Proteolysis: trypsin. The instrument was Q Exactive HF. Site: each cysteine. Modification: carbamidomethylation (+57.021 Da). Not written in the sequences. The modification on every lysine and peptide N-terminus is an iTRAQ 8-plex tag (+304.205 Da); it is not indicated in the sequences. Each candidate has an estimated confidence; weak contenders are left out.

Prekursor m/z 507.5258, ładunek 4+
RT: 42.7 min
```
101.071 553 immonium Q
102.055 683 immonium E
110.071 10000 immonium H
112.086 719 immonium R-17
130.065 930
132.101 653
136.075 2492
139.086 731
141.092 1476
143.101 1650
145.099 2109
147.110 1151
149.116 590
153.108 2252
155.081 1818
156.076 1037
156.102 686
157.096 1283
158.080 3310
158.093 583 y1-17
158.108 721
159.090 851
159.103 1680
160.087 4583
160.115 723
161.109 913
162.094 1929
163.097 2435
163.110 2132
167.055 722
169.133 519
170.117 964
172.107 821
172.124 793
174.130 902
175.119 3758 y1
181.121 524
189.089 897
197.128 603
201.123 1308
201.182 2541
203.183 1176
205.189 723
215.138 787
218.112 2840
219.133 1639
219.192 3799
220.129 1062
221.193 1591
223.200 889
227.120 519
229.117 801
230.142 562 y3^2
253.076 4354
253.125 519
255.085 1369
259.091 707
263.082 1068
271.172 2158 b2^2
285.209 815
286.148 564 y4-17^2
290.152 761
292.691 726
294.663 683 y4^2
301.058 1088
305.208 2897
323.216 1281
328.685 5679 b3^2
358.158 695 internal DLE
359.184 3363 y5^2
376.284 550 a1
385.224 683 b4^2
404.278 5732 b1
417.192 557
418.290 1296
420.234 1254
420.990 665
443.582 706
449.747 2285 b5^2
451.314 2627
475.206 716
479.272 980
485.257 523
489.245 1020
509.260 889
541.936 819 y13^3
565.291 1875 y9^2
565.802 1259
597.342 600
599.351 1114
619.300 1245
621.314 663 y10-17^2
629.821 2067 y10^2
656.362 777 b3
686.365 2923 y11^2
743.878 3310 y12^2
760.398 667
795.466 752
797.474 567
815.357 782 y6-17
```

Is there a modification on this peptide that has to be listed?
No, nothing to report.

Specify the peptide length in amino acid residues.
A total of 14 residues.

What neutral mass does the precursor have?
By the relation M = (m/z − 1.00728) × 4, M is 2026.074 Da.

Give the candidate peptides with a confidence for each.
  VHDLEIALDEEQRR	99%

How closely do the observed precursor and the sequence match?
Calc. m/z 507.5260, error -0.5 ppm.

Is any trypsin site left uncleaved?
Total missed: 1 (after R13).